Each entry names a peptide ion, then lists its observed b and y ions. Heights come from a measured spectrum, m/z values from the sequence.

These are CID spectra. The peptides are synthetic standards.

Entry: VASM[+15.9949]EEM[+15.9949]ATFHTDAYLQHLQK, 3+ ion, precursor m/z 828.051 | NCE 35
1156.520  100.00 y19²⁺
1039.486  96.26 y17²⁺
974.965  72.27 y16²⁺
910.443  53.61 y15²⁺
1113.004  48.19 y18²⁺
801.407  43.12 y13²⁺
766.457  33.21 y6
1168.520  29.47 b20²⁺
810.301  29.31 b7
750.883  23.86 y12²⁺
677.349  20.47 y11²⁺
1000.557  18.44 y8
653.373  18.08 y5
1115.584  16.64 y9
1104.490  16.37 b19²⁺
525.314  15.93 y4
1216.632  15.65 y10
500.782  13.48 y8²⁺
929.520  11.86 y7
608.820  9.62 y10²⁺
777.316  9.42 b14²⁺
741.797  9.31 b13²⁺
684.284  7.99 b12²⁺
836.926  7.05 y14²⁺
979.419  6.99 b17²⁺
881.338  6.92 b8
915.390  6.80 b16²⁺
388.255  6.78 y3
534.223  6.67 b5
858.848  6.34 b15²⁺
633.760  5.23 b11²⁺
1482.588  5.04 b13
1047.948  4.94 b18²⁺
663.265  4.75 b6
275.171  4.73 y2
465.264  3.83 y7²⁺
405.180  3.71 b4
1353.691  3.40 y11
982.386  2.58 b9
558.296  2.54 y9²⁺
258.145  2.36 b3
1553.625  2.21 b14
327.190  1.94 y5²⁺
1500.759  1.11 y12
1266.513  0.75 b11
1957.831  0.69 b17

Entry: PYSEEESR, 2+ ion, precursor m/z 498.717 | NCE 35
736.311  100.00 y6
477.198  24.58 b4
520.236  23.13 y4
262.151  21.59 y2
261.123  19.26 b2
899.374  15.04 y7
735.283  11.66 b6
649.279  10.52 y5
450.191  9.88 y7²⁺
606.241  9.02 b5
175.119  8.26 y1
391.194  8.15 y3
822.315  6.45 b7
348.155  6.03 b3
325.143  0.93 y5²⁺

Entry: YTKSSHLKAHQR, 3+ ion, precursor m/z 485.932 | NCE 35
480.245  100.00 b4
596.339  95.02 y10²⁺
473.261  56.69 b8²⁺
511.274  41.31 y4
532.291  39.21 y9²⁺
646.863  37.94 y11²⁺
440.236  20.72 y3
639.369  19.67 y5
641.339  12.21 b11²⁺
376.730  12.07 y6²⁺
704.336  11.96 b6
320.188  11.11 y5²⁺
175.119  10.37 y1
265.118  6.86 b2
817.420  6.36 b7
220.622  6.31 y3²⁺
352.672  4.85 b6²⁺
303.178  4.36 y2
508.780  3.56 b9²⁺
889.511  2.57 y7
284.142  1.97 b5²⁺
197.110  1.85 b3²⁺
577.309  1.28 b10²⁺
567.277  1.17 b5
488.775  1.15 y8²⁺
752.453  0.52 y6